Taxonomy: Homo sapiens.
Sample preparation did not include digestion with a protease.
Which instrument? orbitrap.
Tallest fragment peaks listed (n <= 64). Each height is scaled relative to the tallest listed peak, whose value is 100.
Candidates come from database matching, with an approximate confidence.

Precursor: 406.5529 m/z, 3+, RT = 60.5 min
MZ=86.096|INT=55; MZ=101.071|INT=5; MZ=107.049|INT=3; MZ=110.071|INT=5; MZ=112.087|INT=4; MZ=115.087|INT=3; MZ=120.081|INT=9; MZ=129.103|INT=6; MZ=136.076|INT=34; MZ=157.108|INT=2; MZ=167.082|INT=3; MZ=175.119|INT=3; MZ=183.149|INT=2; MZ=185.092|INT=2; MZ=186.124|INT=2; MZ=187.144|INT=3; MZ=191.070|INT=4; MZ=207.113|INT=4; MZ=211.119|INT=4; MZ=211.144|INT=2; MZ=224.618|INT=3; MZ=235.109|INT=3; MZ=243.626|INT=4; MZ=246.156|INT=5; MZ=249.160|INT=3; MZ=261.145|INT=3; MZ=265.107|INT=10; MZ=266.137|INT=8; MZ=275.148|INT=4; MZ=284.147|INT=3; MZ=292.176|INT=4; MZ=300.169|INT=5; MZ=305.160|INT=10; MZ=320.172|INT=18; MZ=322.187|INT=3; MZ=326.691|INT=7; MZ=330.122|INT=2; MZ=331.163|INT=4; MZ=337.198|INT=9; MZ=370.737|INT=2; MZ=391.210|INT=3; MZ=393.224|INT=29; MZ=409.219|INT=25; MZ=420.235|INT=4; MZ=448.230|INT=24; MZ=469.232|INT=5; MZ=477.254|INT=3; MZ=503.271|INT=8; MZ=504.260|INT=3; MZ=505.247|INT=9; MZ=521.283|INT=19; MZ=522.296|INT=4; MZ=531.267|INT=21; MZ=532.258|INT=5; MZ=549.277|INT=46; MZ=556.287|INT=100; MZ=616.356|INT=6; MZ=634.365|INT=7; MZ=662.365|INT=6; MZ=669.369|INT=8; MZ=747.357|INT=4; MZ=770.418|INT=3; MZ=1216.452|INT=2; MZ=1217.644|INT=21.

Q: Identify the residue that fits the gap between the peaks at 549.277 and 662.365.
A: The observed gap, 113.088, agrees with the residue mass of leucine or isoleucine (L/I), 113.084.

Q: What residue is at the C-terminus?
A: Phenylalanine [F].

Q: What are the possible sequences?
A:
1) RYQTLYARF [0.99]

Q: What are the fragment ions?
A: 86.096 -> imm L/I, 101.071 -> imm Q, 112.087 -> imm R-NH3, 120.081 -> imm F, 136.076 -> imm Y, 207.113 -> internal YA-CO, 224.618 -> b3²⁺, 235.109 -> internal YA, 266.137 -> b4-H2O²⁺, 292.176 -> a2, 305.160 -> y2-NH3, 320.172 -> b2, 322.187 -> y2, 391.210 -> internal YAR, 393.224 -> y3, 420.235 -> a3, 448.230 -> b3, 521.283 -> a4, 549.277 -> b4, 556.287 -> y4, 634.365 -> a5, 662.365 -> b5, 669.369 -> y5, 770.418 -> y6, 1217.644 -> precursor

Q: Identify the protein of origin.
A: Spindle and kinetochore-associated protein 2 (SKA2, Q8WVK7), residues 56 to 64.